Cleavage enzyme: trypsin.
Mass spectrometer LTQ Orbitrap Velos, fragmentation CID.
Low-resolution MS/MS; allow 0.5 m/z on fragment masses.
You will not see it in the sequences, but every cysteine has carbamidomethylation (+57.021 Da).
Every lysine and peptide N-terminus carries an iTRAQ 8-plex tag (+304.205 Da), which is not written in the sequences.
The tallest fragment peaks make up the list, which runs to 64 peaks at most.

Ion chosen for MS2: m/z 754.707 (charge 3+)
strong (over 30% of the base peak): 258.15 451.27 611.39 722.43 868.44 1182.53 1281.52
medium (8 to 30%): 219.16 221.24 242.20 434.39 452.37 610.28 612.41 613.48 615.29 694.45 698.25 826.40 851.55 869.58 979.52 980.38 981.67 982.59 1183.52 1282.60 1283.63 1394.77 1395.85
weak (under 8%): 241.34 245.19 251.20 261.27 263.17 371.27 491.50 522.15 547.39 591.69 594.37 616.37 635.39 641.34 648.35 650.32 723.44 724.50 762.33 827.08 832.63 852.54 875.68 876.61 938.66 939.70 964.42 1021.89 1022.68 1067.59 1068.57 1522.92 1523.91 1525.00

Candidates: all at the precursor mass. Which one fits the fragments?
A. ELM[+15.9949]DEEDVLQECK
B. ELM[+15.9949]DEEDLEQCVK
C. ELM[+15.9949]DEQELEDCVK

The answer is A. A count of matched b and y ions gives 14 for A, 7 for B and 6 for C.

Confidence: very strong
Ion assignments:
  611.39 y2
  868.44 y4
  722.43 y3-H2O
  451.27 y1
  1182.53 b7
  1281.52 b8
  612.41 y2 iso1
  851.55 y4-NH3
  826.40 b11++
  1282.60 b8 iso1
  1394.77 b9
  434.39 b1 or y1-NH3
  869.58 y4 iso1
  452.37 y1 iso1
  1395.85 b9 iso1
  981.67 y5
  1183.52 b7 iso1
  694.45 b3
  698.25 b9++
  938.66 b5
  1067.59 b6
  591.69 b7++
  641.34 b8++
  1522.92 b10
  491.50 y5++
  594.37 y2-NH3
  547.39 b2
  1068.57 b6 iso1
  852.54 y4-NH3 iso1
  1523.91 b10 iso1
  939.70 b5 iso1